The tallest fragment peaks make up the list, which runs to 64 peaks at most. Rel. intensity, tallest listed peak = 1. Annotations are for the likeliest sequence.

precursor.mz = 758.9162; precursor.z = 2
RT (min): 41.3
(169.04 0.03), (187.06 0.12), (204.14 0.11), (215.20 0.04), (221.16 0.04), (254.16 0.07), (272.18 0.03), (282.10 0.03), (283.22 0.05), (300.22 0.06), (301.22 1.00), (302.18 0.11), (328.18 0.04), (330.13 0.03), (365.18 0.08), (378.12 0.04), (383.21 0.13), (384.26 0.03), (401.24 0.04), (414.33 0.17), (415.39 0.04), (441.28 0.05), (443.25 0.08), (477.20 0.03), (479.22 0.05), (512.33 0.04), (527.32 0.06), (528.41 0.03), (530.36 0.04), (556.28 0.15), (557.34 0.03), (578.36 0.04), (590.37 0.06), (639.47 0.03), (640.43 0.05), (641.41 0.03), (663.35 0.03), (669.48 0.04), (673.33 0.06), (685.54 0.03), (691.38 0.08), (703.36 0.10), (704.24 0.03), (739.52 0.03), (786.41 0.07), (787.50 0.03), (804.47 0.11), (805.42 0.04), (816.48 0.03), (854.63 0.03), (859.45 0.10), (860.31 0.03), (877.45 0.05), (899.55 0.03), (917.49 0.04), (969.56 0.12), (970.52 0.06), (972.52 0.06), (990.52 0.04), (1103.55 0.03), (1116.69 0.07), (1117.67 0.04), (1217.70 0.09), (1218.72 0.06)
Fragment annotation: 204.14 [y2 +GK]; 301.22 [y3 +P]; 414.33 [y4 +I]; 527.32 [y5 +L]; 640.43 [y6 +L]; 739.52 [y7 +V]; 854.63 [y8 +D]; 969.56 [y9 +D]; 1116.69 [y10 +F]; 1217.70 [y11 +T]; 187.06 [b2 +EG]; 300.22 [b3 +I]; 401.24 [b4 +T]; 663.35 [b6 +FD]; 877.45 [b8 +DV]; 990.52 [b9 +L]; 1103.55 [b10 +L]; 283.22 [y3-18]; 169.04 [b2-18]; 282.10 [b3-18]; 383.21 [b4-18]; 530.36 [b5-18]; 859.45 [b8-18]; 972.52 [b9-18]; 272.18 [a3]; 384.26 [b4-18+i]; 415.39 [y4+i]; 860.31 [b8-18+i]; 970.52 [y9+i]; 1117.67 [y10+i]; 1218.72 [y11+i]
Top candidate: EGITFDDVLLIPGK 0.99
Precursor error: -0.4 ppm
Observed mass: 1515.818 Da

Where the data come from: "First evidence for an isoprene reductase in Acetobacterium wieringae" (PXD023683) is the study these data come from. The sample: organism: enrichment culture (Acetobacterium wieringae and Comamonas sp.); material: cells; medium: H2/bicarbonate minimal medium; treatment: isoprene; time: 10 days. The protein sample was treated with trypsin for digestion. Which instrument and fragmentation? Orbitrap Fusion Lumos and HCD. The fragment scans are low resolution (about ±0.5 m/z).